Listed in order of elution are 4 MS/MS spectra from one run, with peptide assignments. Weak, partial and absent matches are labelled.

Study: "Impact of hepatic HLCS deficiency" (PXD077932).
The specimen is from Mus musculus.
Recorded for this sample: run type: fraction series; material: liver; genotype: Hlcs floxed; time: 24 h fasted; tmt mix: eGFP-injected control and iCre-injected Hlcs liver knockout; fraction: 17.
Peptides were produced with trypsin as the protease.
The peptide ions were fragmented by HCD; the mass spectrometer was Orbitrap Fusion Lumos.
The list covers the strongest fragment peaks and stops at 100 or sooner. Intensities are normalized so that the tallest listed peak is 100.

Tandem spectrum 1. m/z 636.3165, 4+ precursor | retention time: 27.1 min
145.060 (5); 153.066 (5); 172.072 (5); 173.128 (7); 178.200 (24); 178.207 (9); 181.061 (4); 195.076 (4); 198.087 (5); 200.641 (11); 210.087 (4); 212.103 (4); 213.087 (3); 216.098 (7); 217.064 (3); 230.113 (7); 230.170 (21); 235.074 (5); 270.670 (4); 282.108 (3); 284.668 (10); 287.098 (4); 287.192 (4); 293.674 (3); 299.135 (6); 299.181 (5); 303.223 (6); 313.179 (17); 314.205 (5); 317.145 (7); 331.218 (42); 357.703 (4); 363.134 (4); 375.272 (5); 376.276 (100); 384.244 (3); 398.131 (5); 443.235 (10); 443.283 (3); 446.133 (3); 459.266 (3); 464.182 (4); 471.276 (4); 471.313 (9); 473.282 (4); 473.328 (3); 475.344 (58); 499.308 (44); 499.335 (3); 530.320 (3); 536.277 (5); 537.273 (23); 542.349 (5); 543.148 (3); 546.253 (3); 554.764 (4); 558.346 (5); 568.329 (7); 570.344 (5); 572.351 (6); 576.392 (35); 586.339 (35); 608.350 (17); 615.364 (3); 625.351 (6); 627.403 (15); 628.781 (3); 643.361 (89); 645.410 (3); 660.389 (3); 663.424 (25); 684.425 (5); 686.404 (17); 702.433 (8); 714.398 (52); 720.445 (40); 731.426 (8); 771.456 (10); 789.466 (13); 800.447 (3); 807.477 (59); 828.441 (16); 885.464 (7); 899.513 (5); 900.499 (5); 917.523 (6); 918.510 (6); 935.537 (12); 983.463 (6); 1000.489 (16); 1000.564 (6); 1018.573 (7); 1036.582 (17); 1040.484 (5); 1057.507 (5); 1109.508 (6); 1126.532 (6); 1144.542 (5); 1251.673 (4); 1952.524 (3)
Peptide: [TMT6plex]-TPASGANGDGSM[Oxidation]SQTQSGSTVK[TMT6plex]
Confidence: firm
Precursor error: -0.5 ppm; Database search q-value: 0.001; Neutral mass: 2541.237 Da
Peak identities:
376.28	y1
643.36	b5
807.48	y6
475.34	y2
714.40	b6
499.31	b3
331.22	b1
720.45	y5
586.34	b4
576.39	y3
663.42	y4
230.17	intact tag
686.40	a6
1036.58	y8
1000.49	b9
828.44	b7
789.47	y6-H2O
935.54	y7
471.31	a3
702.43	y5-H2O
216.10	int. SQ
1018.57	y8-H2O
230.11	int. QT
885.46	b8
568.33	b4-H2O
317.15	int. SQT
1126.53	b11-H2O
983.46	b9-NH3
918.51	y7-NH3
917.52	y7-H2O
299.14	int. SQT-H2O
303.22	a1
625.35	b5-H2O
145.06	int. SG
1144.54	b11
198.09	int. SQ-H2O
1057.51	b10
172.07	int. NG
235.07	int. SM[Oxidation]
558.35	a4
1040.48	b10-NH3
287.10	int. NGD
1251.67	y10
212.10	int. QT-H2O
363.13	int. M[Oxidation]SQ
464.18	int. M[Oxidation]SQT
217.06	int. SM[Oxidation]-H2O
800.45	a7
645.41	y4-H2O
459.27	y7-H2O^2
615.36	a5

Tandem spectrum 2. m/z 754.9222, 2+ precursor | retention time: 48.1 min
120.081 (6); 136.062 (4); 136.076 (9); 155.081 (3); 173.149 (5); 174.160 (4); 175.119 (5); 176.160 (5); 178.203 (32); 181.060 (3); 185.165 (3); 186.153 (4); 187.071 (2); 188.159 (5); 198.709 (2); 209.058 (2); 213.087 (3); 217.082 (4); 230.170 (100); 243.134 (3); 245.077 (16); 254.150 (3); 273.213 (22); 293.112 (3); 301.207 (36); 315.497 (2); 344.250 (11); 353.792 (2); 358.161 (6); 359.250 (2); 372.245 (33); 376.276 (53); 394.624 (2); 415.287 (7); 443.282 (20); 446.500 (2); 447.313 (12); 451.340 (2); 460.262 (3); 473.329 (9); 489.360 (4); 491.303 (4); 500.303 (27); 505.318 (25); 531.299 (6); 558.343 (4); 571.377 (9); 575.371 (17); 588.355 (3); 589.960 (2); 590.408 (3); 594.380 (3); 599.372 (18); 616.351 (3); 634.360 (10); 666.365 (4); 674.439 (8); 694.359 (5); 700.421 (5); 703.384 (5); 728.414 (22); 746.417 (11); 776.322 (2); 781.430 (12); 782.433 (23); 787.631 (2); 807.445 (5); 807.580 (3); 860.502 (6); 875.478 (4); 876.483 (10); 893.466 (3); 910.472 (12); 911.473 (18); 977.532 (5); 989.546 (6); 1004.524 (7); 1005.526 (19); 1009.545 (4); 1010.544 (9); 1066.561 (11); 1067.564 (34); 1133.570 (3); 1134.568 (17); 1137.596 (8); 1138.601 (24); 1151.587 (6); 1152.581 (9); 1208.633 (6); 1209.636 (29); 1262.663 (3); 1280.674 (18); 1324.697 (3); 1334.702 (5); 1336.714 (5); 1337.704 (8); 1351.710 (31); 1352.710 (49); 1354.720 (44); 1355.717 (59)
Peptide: [TMT6plex]-AAAGVEFEEK[TMT6plex]
Confidence: firm
Precursor error: +0.7 ppm; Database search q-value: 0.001; Neutral mass: 1507.830 Da
Peak identities:
230.17	intact tag
376.28	y1
301.21	b1
372.25	b2
500.30	b4
505.32	y2
728.41	b6
273.21	a1
443.28	b3
599.37	b5
910.47	y5
781.43	y4
1066.56	y7
344.25	a2
634.36	y3
571.38	a5
1137.60	y8
1004.52	b8
415.29	a3
120.08	immonium F
1208.63	y9
700.42	a6
1009.55	y6
875.48	b7
1133.57	b9
616.35	y3-H2O
359.25	y1-NH3

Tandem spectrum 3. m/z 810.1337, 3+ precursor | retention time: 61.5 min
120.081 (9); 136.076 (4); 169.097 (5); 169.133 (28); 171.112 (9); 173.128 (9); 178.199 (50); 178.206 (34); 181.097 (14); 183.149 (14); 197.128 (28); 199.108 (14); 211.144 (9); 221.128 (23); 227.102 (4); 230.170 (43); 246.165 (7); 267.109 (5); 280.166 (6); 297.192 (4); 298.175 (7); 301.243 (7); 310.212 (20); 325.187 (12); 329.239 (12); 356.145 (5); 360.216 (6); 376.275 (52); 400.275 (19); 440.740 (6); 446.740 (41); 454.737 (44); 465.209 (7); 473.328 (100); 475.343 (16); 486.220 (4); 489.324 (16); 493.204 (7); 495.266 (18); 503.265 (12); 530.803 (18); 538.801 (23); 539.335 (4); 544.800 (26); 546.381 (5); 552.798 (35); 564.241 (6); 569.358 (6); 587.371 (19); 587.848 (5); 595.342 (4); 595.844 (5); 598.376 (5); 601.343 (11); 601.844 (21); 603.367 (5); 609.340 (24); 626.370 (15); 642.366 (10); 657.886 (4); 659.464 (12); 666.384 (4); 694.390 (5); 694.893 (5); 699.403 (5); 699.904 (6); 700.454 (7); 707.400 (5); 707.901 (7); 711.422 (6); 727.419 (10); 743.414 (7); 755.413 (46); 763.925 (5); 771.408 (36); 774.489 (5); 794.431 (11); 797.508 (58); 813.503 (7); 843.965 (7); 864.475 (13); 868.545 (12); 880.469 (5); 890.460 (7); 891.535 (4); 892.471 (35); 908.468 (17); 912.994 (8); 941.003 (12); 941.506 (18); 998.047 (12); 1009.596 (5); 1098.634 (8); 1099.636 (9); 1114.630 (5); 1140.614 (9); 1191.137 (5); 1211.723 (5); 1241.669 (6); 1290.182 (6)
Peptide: [TMT6plex]-VAPEEH[Oxidation]PVLLTEAPLNPK[TMT6plex]
Confidence: tentative
Other possibilities: [TMT6plex]-VAP[Oxidation]EEHPVLLTEAPLNPK[TMT6plex], speculative; [TMT6plex]-VAPEEHP[Oxidation]VLLTEAPLNPK[TMT6plex], speculative
Neutral mass: 2427.379 Da
Peak identities, assuming the first:
473.33	y2
797.51	y5
376.28	y1
755.41	b5
454.74	b6^2
230.17	intact tag
552.80	b8^2
609.34	b9^2
310.21	int. PVL
400.28	b2
587.37	y3
908.47	b6
626.37	b4
868.55	y6
325.19	int. PLN
503.27	b7^2
329.24	b1
727.42	a5
1099.64	y8 13C
1098.63	y8
301.24	a1
890.46	b6-H2O
700.45	y4
707.90	b11-H2O^2 13C
569.36	y3-H2O
598.38	a4
880.47	a6
707.40	b11-H2O^2
356.15	int. PEE
1211.72	y9

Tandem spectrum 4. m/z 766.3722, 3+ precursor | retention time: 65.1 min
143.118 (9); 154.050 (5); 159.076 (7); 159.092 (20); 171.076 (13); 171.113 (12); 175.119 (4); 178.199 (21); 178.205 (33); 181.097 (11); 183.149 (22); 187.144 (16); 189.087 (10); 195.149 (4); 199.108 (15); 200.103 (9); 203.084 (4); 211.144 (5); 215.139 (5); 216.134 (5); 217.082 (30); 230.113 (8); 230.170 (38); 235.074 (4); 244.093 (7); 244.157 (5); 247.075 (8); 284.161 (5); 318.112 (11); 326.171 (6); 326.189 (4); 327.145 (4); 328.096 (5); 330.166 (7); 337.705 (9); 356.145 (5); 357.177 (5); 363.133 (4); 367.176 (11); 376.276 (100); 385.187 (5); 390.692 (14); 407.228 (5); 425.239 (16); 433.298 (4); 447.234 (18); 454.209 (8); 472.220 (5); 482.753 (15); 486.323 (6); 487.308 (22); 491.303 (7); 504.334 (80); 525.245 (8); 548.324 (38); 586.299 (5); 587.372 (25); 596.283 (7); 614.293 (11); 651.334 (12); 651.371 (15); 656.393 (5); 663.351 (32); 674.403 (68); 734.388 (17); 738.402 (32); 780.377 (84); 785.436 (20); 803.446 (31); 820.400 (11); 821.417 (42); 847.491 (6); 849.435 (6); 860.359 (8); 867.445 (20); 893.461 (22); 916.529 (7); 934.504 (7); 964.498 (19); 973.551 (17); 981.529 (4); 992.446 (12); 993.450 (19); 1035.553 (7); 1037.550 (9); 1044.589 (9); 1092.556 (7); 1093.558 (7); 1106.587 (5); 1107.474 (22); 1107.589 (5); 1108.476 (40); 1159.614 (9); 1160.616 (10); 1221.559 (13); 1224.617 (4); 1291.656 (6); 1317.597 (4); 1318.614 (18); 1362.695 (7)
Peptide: TDLPTWSAAMDAGLESM[Oxidation]QK[TMT6plex]
Confidence: firm
Precursor error: +1.3 ppm; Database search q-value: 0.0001; Neutral mass: 2296.095 Da
Peak identities:
376.28	y1
504.33	y2
674.40	y4-CH4SO
230.17	intact tag
738.40	y4
803.45	y5-CH4SO
217.08	b2
587.37	y3-CH4SO
487.31	y2-NH3
159.09	immonium W
867.45	y5
973.55	y7-CH4SO
651.37	y3
614.29	int. PTWSAA
318.11	int. AMD
367.18	int. PTW-H2O
189.09	a2
1160.62	y9-CH4SO 13C
1037.55	y7
1044.59	y8-CH4SO
1159.61	y9-CH4SO
230.11	int. SAA
244.09	int. DAG
330.17	b3
916.53	y6-CH4SO
326.17	int. DLP
486.32	y2-H2O
849.44	y5-H2O
385.19	int. PTW
472.22	int. PTWS
244.16	y2-NH3^2
357.18	int. DAGL
363.13	int. SM[Oxidation]Q
326.19	y3^2